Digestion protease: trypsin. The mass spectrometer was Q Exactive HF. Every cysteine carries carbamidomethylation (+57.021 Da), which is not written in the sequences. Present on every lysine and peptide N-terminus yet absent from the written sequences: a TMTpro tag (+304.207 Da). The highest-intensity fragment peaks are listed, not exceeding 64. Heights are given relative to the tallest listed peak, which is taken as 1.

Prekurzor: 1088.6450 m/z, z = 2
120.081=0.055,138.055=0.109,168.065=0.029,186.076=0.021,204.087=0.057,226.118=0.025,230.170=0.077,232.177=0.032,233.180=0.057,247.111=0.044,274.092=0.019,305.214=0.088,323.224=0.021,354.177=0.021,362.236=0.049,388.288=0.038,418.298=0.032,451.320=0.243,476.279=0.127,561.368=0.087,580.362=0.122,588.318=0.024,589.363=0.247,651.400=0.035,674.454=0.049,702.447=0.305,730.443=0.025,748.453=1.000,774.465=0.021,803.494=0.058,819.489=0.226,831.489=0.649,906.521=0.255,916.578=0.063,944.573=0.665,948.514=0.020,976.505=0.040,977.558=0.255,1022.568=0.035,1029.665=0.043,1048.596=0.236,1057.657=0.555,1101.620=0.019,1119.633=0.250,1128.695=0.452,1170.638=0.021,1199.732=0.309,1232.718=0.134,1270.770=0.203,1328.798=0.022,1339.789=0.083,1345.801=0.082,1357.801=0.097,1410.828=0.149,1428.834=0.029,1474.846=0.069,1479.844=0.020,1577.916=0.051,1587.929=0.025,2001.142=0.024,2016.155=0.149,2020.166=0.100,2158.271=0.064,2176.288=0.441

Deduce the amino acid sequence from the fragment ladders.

A precursor at m/z 1088.6450 with charge 2+ means a neutral mass of 2175.275 Da.

y series, C-terminal residue first, counted from water plus a proton (19.018):
y1 451.320: +432.302 = K(+304.21)
y2 580.362: +129.042 = E
y3 651.400: +71.038 = A
y4 748.453: +97.053 = P
y5 819.489: +71.036 = A
y6 906.521: +87.032 = S
y7 977.558: +71.037 = A
y8 1048.596: +71.038 = A
y9 1119.633: +71.037 = A
y10 1232.718: +113.085 = L/I
y11 1345.801: +113.083 = L/I
y12 1474.846: +129.045 = E
y13 1587.929: +113.083 = L/I
Subtracting the last y ion from MH+: 588.35 = a gap consistent with F + H, or Q + R, after taking off the terminal +304.21

The b ions, taken from the N-terminus, build up from a proton (1.007):
b1 362.236: +361.229 = G with the terminal +304.21
b2 476.279: +114.043 = N
b3 589.363: +113.084 = L/I
b4 702.447: +113.084 = L/I
b5 831.489: +129.042 = E
b6 944.573: +113.084 = L/I
b7 1057.657: +113.084 = L/I
b8 1128.695: +71.038 = A
b9 1199.732: +71.037 = A
b10 1270.770: +71.038 = A
b11 1357.801: +87.031 = S
b12 1428.834: +71.033 = A

Spectrum assigned to GNLLELLAAASAPAEK (calc. 2175.276 Da). The mass differences alone cannot distinguish L from I.

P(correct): 99%
Fragment annotation: y(4) (748.45) | b(6) (944.57) | b(5) (831.49) | b(7) (1057.66) | b(8) (1128.70) | p (2176.29) | b(9) (1199.73) | b(4) (702.45) | y(6) (906.52) | y(7) (977.56) | y(9) (1119.63) | b(3) (589.36) | y(1) (451.32) | y(8) (1048.60) | y(5) (819.49) | b(10) (1270.77) | b(12)-H2O (1410.83) | y(10) (1232.72) | b(2) (476.28) | y(2) (580.36) | b(11) (1357.80) | tag ion (305.21) | a(3) (561.37) | b(11)-H2O (1339.79) | y(11) (1345.80) | y(12) (1474.85) | a(6) (916.58) | a(5) (803.49) | a(4) (674.45) | b(1) (362.24) | a(7) (1029.67) | y(3) (651.40) | b(12) (1428.83) | y(4)-H2O (730.44) | y(13) (1587.93) | y(9)-H2O (1101.62)